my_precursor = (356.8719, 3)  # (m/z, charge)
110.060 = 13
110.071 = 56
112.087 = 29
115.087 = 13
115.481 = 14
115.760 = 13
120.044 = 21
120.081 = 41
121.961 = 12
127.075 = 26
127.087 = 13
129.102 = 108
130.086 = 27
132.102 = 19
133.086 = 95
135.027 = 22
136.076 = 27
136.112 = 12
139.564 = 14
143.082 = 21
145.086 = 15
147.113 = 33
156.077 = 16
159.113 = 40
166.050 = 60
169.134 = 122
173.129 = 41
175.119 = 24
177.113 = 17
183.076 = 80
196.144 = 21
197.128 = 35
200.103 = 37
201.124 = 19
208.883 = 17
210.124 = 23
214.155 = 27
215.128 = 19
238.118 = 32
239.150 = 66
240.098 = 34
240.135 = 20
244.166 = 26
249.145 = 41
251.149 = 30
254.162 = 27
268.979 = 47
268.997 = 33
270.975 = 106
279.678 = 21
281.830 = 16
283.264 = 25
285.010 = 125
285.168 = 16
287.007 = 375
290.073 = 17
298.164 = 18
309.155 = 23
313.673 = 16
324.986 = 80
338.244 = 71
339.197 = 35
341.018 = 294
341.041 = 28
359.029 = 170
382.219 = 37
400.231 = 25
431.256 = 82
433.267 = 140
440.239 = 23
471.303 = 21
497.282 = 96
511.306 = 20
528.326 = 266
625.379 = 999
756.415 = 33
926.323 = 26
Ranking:
1. AQIMPGARPK (confidence 0.99)
PTMs: none
Calculated monoisotopic mass: 1067.5910 Da
Explained intensity: 36%
Bond coverage: 7 of 9
Protein match: G-protein coupled receptor-associated sorting protein 1 (GPRASP1, Q5JY77)
Location: 44-53
Protein's organism: Homo sapiens
Residues whose order the peaks leave open: A1-Q2, A7-R8
Peaks accounted for: y1 = 147.113, y2 = 244.166, y4 = 471.303, y5 = 528.326, y6 = 625.379, y7 = 756.415, b2 = 200.103, y1-H2O = 129.102, y1-NH3 = 130.086, b2-NH3 = 183.076, int GAR = 285.168, int PGAR = 382.219, imm. R-NH3 = 112.087

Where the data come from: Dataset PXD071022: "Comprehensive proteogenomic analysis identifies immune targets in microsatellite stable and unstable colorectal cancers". This sample is of Homo sapiens origin. Recorded for this sample: material: primary tumor tissue (colon); clinical group: gastrointestinal stromal tumor; extract: HLA class I peptides (W6/32 immunoprecipitation). The workflow contained no protease digestion step. The measurements were made on Orbitrap Ascend.